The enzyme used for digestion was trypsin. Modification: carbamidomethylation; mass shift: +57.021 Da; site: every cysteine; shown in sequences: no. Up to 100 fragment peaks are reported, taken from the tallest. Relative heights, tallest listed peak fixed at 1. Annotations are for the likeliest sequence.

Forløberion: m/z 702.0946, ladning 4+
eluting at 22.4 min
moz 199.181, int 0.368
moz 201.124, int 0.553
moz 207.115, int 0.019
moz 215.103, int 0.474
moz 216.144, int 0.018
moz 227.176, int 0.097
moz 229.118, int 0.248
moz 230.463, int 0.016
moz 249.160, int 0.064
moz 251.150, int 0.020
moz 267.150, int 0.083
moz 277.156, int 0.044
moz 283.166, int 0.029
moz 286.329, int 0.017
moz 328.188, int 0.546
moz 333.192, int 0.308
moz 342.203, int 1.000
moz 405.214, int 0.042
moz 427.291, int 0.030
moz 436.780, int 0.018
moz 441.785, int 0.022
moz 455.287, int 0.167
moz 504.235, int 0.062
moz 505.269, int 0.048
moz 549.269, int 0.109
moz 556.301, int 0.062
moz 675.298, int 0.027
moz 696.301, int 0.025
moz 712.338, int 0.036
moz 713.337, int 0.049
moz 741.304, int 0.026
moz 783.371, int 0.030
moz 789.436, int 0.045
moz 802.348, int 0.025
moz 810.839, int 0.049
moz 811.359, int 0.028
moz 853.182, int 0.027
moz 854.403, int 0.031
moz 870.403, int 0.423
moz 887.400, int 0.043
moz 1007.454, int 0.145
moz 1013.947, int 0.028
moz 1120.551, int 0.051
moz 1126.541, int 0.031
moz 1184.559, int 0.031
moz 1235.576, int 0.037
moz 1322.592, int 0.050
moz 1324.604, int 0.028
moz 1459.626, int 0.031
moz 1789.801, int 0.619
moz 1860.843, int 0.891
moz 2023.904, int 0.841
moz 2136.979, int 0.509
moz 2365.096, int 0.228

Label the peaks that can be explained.
333.192 is y2 +WK; 549.269 is y4 +SE; 712.338 is y5 +Y; 783.371 is y6 +A; 870.403 is y7 +S; 1007.454 is y8 +H; 504.235 is y8 2+; 1120.551 is y9 +I; 1235.576 is y10 +D; 1322.592 is y11 +S; 1789.801 is y15; 1860.843 is y16 +A; 2023.904 is y17 +Y; 675.298 is y17 3+; 2136.979 is y18 +L; 2365.096 is y20 +DI; 215.103 is b2 +DV; 328.188 is b3 +L; 556.301 is b5 +ID; 199.181 is int LI-CO; 201.124 is int ID-CO; 227.176 is int LI; 229.118 is int ID; 249.160 is int LY-CO; 251.150 is int IH; 277.156 is int LY; 342.203 is int LID; 405.214 is int LYAG; 455.287 is int LIDI; 505.269 is int DILY

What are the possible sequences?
{"DVLIDILYAGICHSDIHSAYSEWK": "99%"}

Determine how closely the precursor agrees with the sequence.
The error is +0.5 ppm relative to the theoretical m/z of 702.0943.

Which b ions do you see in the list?
b2, b3 and b5.

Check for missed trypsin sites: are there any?
It has none.

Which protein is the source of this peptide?
NAD(P)-dependent alcohol dehydrogenase (RGC53_05255, A0AAW8XFK5, Helicobacter pylori), residues 31 to 54; number of other genes with the same peptide: 25.